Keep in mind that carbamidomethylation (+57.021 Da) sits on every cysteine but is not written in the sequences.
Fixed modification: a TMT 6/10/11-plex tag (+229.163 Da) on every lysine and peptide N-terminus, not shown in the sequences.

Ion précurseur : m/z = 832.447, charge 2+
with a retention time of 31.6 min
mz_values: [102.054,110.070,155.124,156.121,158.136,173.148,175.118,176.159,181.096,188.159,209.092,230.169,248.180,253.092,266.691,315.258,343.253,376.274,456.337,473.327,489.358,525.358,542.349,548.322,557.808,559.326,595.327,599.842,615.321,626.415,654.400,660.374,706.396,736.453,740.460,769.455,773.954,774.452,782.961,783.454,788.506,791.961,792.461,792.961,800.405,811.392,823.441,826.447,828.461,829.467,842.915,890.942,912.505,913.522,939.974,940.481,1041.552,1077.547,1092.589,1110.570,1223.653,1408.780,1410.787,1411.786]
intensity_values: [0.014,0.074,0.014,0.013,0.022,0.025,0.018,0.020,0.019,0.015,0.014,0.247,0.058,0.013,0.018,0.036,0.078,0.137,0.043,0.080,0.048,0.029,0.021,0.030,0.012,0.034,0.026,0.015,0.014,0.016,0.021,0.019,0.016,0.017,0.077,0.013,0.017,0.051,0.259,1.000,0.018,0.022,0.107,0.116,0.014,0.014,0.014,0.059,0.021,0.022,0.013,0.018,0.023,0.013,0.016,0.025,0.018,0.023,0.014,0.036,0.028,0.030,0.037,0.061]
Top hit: LIS(ph)EGDGGHLK (0.99)
Elemental formula: C64[13C]8H121N16[15N]2O24P
Theoretical neutral mass: 1662.8748 Da
Intensity explained: 59%
Bond coverage: 8 of 10
Measured neutral mass: 1662.879 Da
Peak assignments: 102.05 (imm E), 110.07 (imm H), 230.17 (cleaved tag), 315.26 (a1), 343.25 (b1), 376.27 (y1), 456.34 (b2), 489.36 (y2), 525.36 (b3-H3PO4), 626.42 (y3), 654.40 (b4-H3PO4), 740.46 (y5), 783.45 (prec-H3PO4²⁺), 823.44 (prec-H2O²⁺), 826.45 (b6-H3PO4), 912.51 (y7), 1041.55 (y8), 1077.55 (b9-H3PO4), 1110.57 (y9-H3PO4), 1223.65 (y10-H3PO4)

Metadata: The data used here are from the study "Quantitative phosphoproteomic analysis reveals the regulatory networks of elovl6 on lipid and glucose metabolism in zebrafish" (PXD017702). Sampled organism(s): Danio rerio. The study asks how loss of the fatty acid elongase elovl6 rewires lipid and glucose metabolism in zebrafish liver. Livers of wild-type and elovl6 knockout fish (three fish pooled per sample, three samples per genotype) were analysed by transcriptomics, TMT proteomics and TMT phosphoproteomics. These runs are high-pH fractions of one TMT-labelled, phosphopeptide-enriched pool holding both genotypes. Conditions of this sample: material: liver; extract: IMAC phosphopeptide enrichment; tmt mix: wild type and elovl6 knockout livers. The digesting enzyme was trypsin. The mass spectrometer used was Q Exactive Plus, with HCD as the fragmentation method.